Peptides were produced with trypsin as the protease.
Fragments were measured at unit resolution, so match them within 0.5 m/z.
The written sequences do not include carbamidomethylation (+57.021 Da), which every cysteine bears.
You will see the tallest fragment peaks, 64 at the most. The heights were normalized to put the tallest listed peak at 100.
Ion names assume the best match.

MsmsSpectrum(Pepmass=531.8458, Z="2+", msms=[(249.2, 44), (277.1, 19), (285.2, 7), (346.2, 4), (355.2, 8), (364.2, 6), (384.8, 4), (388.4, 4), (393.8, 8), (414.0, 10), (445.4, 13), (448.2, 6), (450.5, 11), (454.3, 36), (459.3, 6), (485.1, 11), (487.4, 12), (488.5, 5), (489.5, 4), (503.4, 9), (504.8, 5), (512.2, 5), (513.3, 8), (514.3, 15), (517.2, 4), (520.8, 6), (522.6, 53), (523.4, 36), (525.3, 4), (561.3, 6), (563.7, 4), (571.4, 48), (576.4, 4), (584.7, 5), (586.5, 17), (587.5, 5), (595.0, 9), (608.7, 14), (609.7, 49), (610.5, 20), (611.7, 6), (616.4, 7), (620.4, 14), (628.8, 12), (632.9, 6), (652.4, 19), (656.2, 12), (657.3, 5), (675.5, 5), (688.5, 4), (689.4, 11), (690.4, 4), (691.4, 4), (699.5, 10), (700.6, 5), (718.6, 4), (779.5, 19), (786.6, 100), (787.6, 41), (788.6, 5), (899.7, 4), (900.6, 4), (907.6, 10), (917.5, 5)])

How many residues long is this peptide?
A total of 9 residues.

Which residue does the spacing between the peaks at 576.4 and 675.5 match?
Gap of 99.1 observed, consistent with residue mass 99.1 for valine (V).

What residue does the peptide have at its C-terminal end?
Lysine, symbol K.

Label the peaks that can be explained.
388.4 = y3 | 487.4 = y4 | 586.5 = y5 | 699.5 = y6 | 786.6 = y7 | 393.8 = y7 2+ | 450.5 = y8 2+ | 277.1 = b2 | 364.2 = b3 | 576.4 = b5 | 675.5 = b6 | 788.6 = b7 | 346.2 = b3-H2O | 459.3 = b4-H2O | 249.2 = a2 | 522.6 = prec-H2O 2+ | 488.5 = y4 isotope | 587.5 = y5 isotope | 700.6 = y6 isotope | 787.6 = y7 isotope

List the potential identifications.
YLSLVVIKK - 99%

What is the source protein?
Glycosyl transferase CAP10 domain-containing protein (CHLRE_07g329350v5, A0A2K3DJU0), residues 77 to 85.

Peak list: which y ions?
y3, y4, y5, y6, y7 and y8.

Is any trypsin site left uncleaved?
The chain stayed uncut after K8, which makes 1.

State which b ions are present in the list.
b2, b3, b5, b6 and b7.